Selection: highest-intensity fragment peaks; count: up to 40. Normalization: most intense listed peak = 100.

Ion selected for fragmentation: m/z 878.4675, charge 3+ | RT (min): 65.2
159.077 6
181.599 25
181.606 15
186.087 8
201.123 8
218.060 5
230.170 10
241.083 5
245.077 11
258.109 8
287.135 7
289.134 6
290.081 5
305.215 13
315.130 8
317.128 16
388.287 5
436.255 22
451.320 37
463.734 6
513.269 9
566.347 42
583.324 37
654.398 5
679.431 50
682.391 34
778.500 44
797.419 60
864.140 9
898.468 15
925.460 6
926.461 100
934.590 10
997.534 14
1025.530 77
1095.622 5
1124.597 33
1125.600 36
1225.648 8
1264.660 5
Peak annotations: 451.320: y1 +K[+304.2071]; 566.347: y2 +D; 679.431: y3 +L; 778.500: y4 +V; 934.590: y6 +GV; 436.255: b1 +[+304.2071]-M; 583.324: b2 +F; 682.391: b3 +V; 797.419: b4 +D; 926.461: b5 +E; 1025.530: b6 +V; 1124.597: b7 +V; 1225.648: b8 +T; 1264.660: b9-H2O; 654.398: a3; 898.468: a5; 997.534: a6; 159.077: int. TG; 186.087: int. GQ; 201.123: int. VT; 218.060: int. C[+57.0215]G; 245.077: int. DE; 258.109: int. QE; 287.135: int. TGQ; 290.081: int. EC[+57.0215]; 315.130: int. GQE; 317.128: int. C[+57.0215]GV; 305.215: cleaved tag; 1125.600: b7 iso1
Suggested sequence: [+304.2071]-MFVDEVVTGQEC[+57.0215]GVVLDK[+304.2071]
Chance of being right: 99%
Formula: C103[13C]14H191N23[15N]4O36S2
Calculated monoisotopic mass: 2632.3738 Da
Bond coverage: 13 of 17
Taxon: Mus musculus
Measured neutral mass: 2632.381 Da

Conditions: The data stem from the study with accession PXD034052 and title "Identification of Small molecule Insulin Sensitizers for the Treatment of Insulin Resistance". Sample species: Mus musculus. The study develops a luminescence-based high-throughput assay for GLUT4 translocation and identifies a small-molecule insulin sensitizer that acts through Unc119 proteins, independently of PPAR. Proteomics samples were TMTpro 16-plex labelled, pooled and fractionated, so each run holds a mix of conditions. Recorded for this sample: multiplex: pooled TMTpro-16plex channels of mixed experimental conditions. The peptides result from digestion with trypsin. Data were collected with HCD fragmentation on Orbitrap Eclipse.